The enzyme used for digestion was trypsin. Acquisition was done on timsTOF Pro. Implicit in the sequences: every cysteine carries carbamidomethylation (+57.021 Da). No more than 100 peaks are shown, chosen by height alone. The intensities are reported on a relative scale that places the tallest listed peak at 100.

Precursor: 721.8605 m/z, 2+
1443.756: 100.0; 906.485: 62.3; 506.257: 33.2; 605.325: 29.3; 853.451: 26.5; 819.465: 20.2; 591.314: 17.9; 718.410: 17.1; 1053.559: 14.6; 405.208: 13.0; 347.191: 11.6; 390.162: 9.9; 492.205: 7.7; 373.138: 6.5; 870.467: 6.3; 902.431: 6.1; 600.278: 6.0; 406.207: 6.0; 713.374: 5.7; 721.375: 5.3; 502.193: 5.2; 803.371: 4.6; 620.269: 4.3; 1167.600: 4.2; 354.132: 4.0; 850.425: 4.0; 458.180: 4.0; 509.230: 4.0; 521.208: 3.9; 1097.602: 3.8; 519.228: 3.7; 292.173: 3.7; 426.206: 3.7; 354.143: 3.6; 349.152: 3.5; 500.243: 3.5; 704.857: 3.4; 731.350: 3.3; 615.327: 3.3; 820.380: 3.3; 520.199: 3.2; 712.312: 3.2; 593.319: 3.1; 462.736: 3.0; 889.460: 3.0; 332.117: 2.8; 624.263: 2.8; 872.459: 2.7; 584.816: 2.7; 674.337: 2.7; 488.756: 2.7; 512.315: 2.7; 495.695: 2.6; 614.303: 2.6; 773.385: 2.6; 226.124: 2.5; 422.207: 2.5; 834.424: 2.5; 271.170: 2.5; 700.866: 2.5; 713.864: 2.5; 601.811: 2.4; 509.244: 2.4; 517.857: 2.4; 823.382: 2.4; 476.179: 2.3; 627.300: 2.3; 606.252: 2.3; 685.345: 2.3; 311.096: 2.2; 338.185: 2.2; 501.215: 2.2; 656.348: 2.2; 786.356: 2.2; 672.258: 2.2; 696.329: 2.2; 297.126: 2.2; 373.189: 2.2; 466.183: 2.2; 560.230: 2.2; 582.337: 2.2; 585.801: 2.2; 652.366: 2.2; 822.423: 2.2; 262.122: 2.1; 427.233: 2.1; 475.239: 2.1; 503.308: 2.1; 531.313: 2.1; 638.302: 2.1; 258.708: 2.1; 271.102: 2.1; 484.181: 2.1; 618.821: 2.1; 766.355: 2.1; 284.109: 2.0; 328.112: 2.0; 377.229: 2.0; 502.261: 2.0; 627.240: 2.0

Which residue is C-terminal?
K, lysine.

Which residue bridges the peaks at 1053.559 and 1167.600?
The match is asparagine (N): gap 114.041, residue mass 114.043.

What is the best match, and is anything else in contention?
STSNFSTLVTSGNK 99%

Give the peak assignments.
906.49 = y9; 506.26 = y5; 605.33 = y6; 718.41 = y7; 1053.56 = y10; 405.21 = y4; 390.16 = b4; 373.14 = b4-NH3; 406.21 = y4 M+1; 1167.60 = y11; 349.15 = SNF internal; 820.38 = b8-H2O; 520.20 = b5-NH3; 889.46 = y9-NH3; 624.26 = b6; 606.25 = b6-H2O; 618.82 = y12-H2O^2
Likely also present: RPTVQVGDPFAEK, 2+, precursor 722.38. Ions: 347.19 = y3; 582.34 = b5; 591.31 = y5; 853.45 = b8